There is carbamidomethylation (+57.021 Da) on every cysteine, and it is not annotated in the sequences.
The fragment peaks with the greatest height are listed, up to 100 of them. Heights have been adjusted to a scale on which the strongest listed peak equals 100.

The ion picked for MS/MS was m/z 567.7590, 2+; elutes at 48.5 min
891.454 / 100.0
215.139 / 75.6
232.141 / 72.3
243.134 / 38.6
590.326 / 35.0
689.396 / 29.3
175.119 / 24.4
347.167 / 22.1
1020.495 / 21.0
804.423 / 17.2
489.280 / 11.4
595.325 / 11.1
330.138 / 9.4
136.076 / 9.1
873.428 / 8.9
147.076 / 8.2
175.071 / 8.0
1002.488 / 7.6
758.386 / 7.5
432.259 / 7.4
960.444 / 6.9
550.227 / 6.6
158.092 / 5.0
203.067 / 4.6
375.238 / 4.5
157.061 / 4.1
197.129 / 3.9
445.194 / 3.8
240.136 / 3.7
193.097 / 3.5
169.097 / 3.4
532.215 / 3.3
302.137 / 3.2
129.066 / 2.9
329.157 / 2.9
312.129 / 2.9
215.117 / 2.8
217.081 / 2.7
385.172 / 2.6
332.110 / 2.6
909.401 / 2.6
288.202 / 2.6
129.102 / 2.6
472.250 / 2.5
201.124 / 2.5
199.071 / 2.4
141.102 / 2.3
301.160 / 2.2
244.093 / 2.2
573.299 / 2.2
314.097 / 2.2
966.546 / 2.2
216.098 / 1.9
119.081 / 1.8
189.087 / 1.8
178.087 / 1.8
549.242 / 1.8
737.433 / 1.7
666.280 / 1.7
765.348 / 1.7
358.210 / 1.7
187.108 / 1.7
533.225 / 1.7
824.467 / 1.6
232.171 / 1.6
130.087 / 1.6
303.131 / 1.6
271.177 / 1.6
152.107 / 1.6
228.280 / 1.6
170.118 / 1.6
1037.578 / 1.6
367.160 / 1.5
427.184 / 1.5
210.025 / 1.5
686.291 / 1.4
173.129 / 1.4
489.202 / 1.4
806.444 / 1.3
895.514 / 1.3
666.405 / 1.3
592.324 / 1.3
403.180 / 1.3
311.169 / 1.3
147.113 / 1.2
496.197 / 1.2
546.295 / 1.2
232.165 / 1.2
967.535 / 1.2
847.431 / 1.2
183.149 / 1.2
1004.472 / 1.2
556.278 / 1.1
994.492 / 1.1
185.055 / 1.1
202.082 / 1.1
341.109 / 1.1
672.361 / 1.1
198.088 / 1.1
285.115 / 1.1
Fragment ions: y_1 (175.119), y_2 (288.202), y_3 (375.238), y_4 (432.259), y_5 (595.325), y_6 (758.386), y_8 (960.444), b_2 (175.071), y_1-NH3 (158.092), y_2-NH3 (271.177), y_3-NH3 (358.210), b_2-H2O (157.061), b_3-H2O (244.093), a_2 (147.076), imm Y (136.076)
Peptide call: SSSDYYGSLR
Confidence: 90%
Calculated mass: 1133.4989 Da
Explained intensity: 15%
Precursor neutral mass: 1133.503 Da
Likely co-fragmented peptide: LESDVTNSIR, charge 2, m/z 567.29; its peaks: b_2 (243.134), b_4 (445.194), y_4 (489.280), y_5 (590.326), y_6 (689.396), y_7 (804.423), y_8 (891.454), y_9 (1020.495)

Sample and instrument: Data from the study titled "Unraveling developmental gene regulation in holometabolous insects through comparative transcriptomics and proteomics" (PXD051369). The sample comes from Bombyx mori. The sample: material: whole animal; time: egg, freshly laid (white); stage: egg. Protein cleavage by trypsin. Fragment spectra were generated by HCD and measured on Orbitrap Exploris 480.